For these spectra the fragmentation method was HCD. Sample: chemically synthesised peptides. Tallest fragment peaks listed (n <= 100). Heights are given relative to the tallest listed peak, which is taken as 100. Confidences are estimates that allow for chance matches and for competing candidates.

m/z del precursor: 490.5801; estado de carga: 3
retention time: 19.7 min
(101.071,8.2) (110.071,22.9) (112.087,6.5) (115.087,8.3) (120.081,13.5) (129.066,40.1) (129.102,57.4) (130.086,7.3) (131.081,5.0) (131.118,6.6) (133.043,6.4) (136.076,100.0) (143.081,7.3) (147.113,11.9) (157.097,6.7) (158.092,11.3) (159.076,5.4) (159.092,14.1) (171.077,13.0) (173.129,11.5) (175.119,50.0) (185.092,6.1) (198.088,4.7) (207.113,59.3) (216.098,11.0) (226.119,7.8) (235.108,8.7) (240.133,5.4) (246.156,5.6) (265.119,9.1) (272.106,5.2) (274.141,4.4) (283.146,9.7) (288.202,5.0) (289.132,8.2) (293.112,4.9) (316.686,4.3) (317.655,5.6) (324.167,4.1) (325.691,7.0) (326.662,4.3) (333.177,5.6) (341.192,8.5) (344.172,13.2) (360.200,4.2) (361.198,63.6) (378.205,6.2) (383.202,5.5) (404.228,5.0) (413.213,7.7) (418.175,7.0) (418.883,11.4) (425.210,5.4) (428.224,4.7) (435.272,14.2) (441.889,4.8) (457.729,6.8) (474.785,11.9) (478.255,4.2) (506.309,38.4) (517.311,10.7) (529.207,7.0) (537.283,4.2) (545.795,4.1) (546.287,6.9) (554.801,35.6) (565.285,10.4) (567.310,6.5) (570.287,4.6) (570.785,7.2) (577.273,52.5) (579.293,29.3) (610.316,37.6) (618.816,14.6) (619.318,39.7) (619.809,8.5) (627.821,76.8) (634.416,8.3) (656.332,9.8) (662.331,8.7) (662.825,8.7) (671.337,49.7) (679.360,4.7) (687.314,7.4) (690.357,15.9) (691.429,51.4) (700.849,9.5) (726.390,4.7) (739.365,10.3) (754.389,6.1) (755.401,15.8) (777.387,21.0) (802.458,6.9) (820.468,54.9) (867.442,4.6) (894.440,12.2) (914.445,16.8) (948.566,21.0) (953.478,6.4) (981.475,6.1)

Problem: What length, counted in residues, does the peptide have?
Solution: 13 amino acid residues.

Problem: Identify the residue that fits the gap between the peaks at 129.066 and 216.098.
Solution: Taking the difference yields 87.032, in agreement with serine (S), residue mass 87.032.

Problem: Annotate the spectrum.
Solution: {"175.119": "y1", "361.198": "y2", "577.273": "y4", "690.357": "y5", "777.387": "y6", "914.445": "y7", "457.729": "y7^2", "579.293": "y9^2", "627.821": "y10^2", "418.883": "y10^3", "671.337": "y11^2", "129.066": "b2", "216.098": "b3", "158.092": "y1-NH3", "344.172": "y2-NH3", "570.287": "y9-H2O^2", "570.785": "y9-NH3^2", "618.816": "y10-H2O^2", "662.331": "y11-H2O^2", "662.825": "y11-NH3^2", "198.088": "b3-H2O", "101.071": "a2", "341.192": "int PSR", "428.224": "int SPSR", "478.255": "int PSRH", "565.285": "int PSRHS", "110.071": "immonium H", "112.087": "immonium R-NH3", "159.092": "immonium W"}

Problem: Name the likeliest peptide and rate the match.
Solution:
1. GASPSRHSISEWR - 0.99